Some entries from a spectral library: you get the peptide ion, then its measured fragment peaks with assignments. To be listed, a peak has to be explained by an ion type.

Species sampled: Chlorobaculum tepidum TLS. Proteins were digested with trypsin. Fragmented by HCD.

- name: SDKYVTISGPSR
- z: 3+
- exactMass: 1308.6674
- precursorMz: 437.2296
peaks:
mz=180.105 int=113 [y3(2+)],
mz=203.067 int=36 [b2],
mz=245.124 int=34 [y2-NH3],
mz=262.150 int=70 [y2],
mz=313.150 int=52 [b3-H2O],
mz=331.161 int=57 [b3],
mz=342.176 int=99 [y3-NH3],
mz=359.204 int=206 [y3],
mz=364.188 int=29 [internal-YVT],
mz=399.199 int=39 [y4-NH3],
mz=416.225 int=339 [y4],
mz=476.215 int=53 [b4-H2O],
mz=485.246 int=40 [y5-H2O],
mz=492.282 int=40 [internal-KYVT],
mz=494.225 int=61 [b4],
mz=503.257 int=999 [y5],
mz=565.294 int=43 [a5],
mz=593.292 int=104 [b5],
mz=616.340 int=122 [y6],
mz=676.331 int=100 [b6-H2O],
mz=694.339 int=130 [b6],
mz=717.385 int=39 [y7]
P(correct): 99%